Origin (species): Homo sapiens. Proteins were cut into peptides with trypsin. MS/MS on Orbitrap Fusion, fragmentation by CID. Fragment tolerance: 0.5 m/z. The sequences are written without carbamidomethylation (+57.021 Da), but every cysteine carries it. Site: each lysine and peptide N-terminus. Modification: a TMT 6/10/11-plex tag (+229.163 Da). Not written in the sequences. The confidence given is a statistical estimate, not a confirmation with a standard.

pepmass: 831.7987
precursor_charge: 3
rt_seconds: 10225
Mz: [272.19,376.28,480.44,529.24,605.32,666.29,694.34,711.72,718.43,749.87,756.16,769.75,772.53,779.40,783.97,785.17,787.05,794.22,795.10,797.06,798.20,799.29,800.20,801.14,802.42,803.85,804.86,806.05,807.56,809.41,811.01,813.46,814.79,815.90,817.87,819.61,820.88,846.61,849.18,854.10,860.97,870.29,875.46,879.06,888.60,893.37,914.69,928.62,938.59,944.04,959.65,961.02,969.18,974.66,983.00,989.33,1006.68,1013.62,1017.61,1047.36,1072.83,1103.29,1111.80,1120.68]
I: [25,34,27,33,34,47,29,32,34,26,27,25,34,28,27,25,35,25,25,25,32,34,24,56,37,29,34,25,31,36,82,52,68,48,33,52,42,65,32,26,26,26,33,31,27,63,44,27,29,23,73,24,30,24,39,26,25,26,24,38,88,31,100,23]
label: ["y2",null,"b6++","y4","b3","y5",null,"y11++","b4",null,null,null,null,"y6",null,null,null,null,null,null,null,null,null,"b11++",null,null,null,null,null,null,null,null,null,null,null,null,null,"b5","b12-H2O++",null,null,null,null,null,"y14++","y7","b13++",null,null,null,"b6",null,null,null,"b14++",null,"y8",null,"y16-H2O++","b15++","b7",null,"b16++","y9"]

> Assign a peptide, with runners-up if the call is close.
#1 LVYIQLLWDNINLHQEPR | firm, 99%

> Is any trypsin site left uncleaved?
None.

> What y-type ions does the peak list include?
y2, y4, y5, y6, y7, y8, y9, y11 and y14.